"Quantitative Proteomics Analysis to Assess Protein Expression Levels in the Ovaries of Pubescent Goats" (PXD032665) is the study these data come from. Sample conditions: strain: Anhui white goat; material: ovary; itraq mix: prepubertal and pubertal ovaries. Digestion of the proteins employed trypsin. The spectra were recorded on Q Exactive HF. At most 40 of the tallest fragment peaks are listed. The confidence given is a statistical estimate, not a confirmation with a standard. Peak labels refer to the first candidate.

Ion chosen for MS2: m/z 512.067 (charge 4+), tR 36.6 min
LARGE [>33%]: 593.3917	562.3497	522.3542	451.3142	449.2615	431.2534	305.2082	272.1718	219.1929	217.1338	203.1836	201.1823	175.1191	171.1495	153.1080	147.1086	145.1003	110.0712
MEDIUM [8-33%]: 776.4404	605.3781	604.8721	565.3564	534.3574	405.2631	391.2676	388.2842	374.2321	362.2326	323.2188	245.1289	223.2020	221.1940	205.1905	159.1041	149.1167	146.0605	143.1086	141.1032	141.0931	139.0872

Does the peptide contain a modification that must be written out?
Yes - an iTRAQ 8-plex tag on the N-terminus, an iTRAQ 8-plex tag on K6 and an iTRAQ 8-plex tag on K11.

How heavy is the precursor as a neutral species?
The m/z less the proton mass (1.00728), all multiplied by 4, is 2044.239 Da.

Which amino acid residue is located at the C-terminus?
The residue is lysine (K).

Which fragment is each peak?
b1	362.2326
b2-18	431.2534
b2	449.2615
y1	451.3142
y2	522.3542
a3	534.3574
b3	562.3497
y3	593.3917
b6(2+)	604.8721
b6(2+)+i	605.3781
b5	776.4404

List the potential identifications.
[iTRAQ8plex]-GSLVDK[iTRAQ8plex]PFAAK[iTRAQ8plex]
Assignment confidence: secure

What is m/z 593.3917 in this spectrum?
Identity of m/z 593.3917: y3 - the last 3 residues (AAK), charge 1+.

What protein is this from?
LIM zinc-binding domain-containing protein (A0A8C2PM70), residues 73 to 83 (shared; other genes: 2).

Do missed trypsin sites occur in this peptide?
It has none.

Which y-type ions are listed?
y1, y2 and y3.